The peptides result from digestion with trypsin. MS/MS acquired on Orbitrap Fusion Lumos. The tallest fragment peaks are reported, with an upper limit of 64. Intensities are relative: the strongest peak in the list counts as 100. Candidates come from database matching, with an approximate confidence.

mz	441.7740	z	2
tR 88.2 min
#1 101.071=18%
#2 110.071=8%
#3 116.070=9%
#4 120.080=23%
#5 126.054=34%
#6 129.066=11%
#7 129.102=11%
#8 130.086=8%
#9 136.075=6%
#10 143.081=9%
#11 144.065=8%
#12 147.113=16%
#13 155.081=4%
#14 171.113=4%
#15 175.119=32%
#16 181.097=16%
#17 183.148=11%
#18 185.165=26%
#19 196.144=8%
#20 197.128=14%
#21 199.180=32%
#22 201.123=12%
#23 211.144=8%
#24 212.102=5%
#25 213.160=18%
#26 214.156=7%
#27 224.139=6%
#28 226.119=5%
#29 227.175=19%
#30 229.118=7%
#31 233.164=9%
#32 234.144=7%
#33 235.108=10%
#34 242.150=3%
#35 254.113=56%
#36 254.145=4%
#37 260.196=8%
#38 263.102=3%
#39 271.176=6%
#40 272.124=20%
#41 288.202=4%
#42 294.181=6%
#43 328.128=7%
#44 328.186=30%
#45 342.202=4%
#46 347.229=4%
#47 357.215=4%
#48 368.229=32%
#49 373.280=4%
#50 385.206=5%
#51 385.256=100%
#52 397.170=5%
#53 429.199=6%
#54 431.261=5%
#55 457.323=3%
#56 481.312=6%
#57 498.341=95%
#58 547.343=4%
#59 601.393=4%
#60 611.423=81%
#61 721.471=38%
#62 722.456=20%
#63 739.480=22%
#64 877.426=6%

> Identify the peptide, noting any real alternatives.
[+42.0106]-TQILPIR [0.99]

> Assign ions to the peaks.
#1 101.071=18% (Q immonium)
#2 110.071=8% (?)
#3 116.070=9% (a1)
#4 120.080=23% (?)
#5 126.054=34% (?)
#6 129.066=11% (?)
#7 129.102=11% (?)
#8 130.086=8% (?)
#9 136.075=6% (?)
#10 143.081=9% (?)
#11 144.065=8% (b1)
#12 147.113=16% (?)
#13 155.081=4% (?)
#14 171.113=4% (?)
#15 175.119=32% (y1)
#16 181.097=16% (?)
#17 183.148=11% (int. LP-CO)
#18 185.165=26% (?)
#19 196.144=8% (?)
#20 197.128=14% (?)
#21 199.180=32% (int. IL-CO)
#22 201.123=12% (?)
#23 211.144=8% (int. LP)
#24 212.102=5% (?)
#25 213.160=18% (?)
#26 214.156=7% (int. QI-CO)
#27 224.139=6% (?)
#28 226.119=5% (?)
#29 227.175=19% (int. IL)
#30 229.118=7% (?)
#31 233.164=9% (?)
#32 234.144=7% (?)
#33 235.108=10% (?)
#34 242.150=3% (int. QI)
#35 254.113=56% (b2-H2O)
#36 254.145=4% (?)
#37 260.196=8% (?)
#38 263.102=3% (?)
#39 271.176=6% (y2-NH3)
#40 272.124=20% (b2)
#41 288.202=4% (y2)
#42 294.181=6% (?)
#43 328.128=7% (?)
#44 328.186=30% (?)
#45 342.202=4% (?)
#46 347.229=4% (?)
#47 357.215=4% (a3)
#48 368.229=32% (y3-NH3)
#49 373.280=4% (?)
#50 385.206=5% (b3)
#51 385.256=100% (y3)
#52 397.170=5% (?)
#53 429.199=6% (?)
#54 431.261=5% (?)
#55 457.323=3% (?)
#56 481.312=6% (y4-NH3)
#57 498.341=95% (y4)
#58 547.343=4% (?)
#59 601.393=4% (?)
#60 611.423=81% (y5)
#61 721.471=38% (?)
#62 722.456=20% (y6-NH3)
#63 739.480=22% (y6)
#64 877.426=6% (?)